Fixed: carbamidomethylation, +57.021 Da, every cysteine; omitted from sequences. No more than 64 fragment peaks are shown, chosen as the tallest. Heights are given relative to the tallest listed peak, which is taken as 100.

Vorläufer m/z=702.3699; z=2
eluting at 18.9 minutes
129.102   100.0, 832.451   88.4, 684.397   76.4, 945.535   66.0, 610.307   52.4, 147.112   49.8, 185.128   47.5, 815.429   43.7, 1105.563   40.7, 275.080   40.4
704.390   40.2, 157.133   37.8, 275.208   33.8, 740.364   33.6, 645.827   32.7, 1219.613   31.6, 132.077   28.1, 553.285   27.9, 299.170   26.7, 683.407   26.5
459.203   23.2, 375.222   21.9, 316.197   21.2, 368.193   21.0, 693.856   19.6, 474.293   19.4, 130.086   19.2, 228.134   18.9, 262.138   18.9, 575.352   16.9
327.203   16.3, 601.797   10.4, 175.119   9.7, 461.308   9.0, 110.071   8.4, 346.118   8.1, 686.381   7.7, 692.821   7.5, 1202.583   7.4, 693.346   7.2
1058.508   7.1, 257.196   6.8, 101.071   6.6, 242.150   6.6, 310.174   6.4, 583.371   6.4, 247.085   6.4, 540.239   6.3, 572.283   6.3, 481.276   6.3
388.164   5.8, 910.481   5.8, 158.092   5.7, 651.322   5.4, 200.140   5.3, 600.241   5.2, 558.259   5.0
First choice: LANCIQENSVKK (99%)
Elemental formula: C58H102N18O20S
Monoisotopic mass: 1402.7238 Da
Precursor error: +1.0 ppm
Backbone bonds with an ion: 10 of 11
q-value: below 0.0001
Organism: Nasonia vitripennis
Stretches of unproven order: S9-V10
Identified fragments: 129.102: y1-H2O, 832.451: y7, 945.535: y8, 610.307: y10 2+, 147.112: y1, 185.128: b2, 815.429: y7-NH3, 1105.563: y9, 275.080: int. NC, 704.390: y6, 157.133: a2, 275.208: y2, 645.827: y11 2+, 1219.613: y10, 553.285: y9 2+, 299.170: b3, 459.203: b4, 693.856: p-NH3 2+, 130.086: y1-NH3, 575.352: y5, 601.797: y10-NH3 2+, 461.308: y4, 346.118: int. ANC, 686.381: y6-H2O, 1202.583: y10-NH3, 257.196: y2-H2O, 101.071: imm. Q, 242.150: int. IQ, 247.085: int. NC-CO, 572.283: b5, 388.164: int. NCI

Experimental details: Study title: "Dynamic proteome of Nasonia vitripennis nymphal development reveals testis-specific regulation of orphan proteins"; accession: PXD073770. Taxon: Nasonia vitripennis. Cleavage enzyme: trypsin. Data were collected on Q Exactive HF.